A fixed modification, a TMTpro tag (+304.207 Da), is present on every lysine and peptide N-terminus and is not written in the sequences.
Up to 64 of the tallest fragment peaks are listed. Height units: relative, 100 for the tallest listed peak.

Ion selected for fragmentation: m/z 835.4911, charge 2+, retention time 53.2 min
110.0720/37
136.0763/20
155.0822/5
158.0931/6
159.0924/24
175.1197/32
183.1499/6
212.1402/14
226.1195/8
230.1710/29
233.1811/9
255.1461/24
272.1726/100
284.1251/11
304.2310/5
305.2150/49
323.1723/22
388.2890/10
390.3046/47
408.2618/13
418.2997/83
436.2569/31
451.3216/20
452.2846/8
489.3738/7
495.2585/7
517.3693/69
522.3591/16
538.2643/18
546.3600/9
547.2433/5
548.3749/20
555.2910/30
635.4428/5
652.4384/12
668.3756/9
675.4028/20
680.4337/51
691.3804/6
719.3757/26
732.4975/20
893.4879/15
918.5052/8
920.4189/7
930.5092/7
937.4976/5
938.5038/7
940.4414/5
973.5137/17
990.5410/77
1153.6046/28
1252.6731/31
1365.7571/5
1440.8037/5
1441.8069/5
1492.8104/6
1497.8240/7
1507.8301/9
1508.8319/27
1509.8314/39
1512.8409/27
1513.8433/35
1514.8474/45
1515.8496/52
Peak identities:
136.08 → imm Y
155.08 → int. PG
158.09 → y1-NH3
175.12 → y1
226.12 → int. PQ
255.15 → y2-NH3
272.17 → y2
284.13 → int. PGE
305.22 → intact tag
323.17 → int. PPQ
390.30 → a1
418.30 → b1
436.26 → int. PPQL
489.37 → a2
517.37 → b2
538.26 → y5-NH3
555.29 → y5
652.44 → a3
668.38 → y6
680.43 → b3
893.49 → y8
973.51 → y9-NH3
990.54 → y9
1153.60 → y10
1252.67 → y11
Suggested sequence: IVYPPQLPGEPR 0.99
Modifications: only the fixed ones | Chemical formula: C72[13C]7H125N17[15N]2O20 | Intensity explained: 57% | Bond coverage: 8 of 11 | From protein: Large ribosomal subunit protein uL22m (Mrpl22, Q8BU88) | Neutral mass: 1668.968 Da

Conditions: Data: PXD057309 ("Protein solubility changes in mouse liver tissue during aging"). The sample was taken from Mus musculus. Sample conditions: run type: fraction series; material: liver; fraction: 48. The peptides come from proteins digested with trypsin. Recorded with HCD fragmentation (instrument: Orbitrap Exploris 480).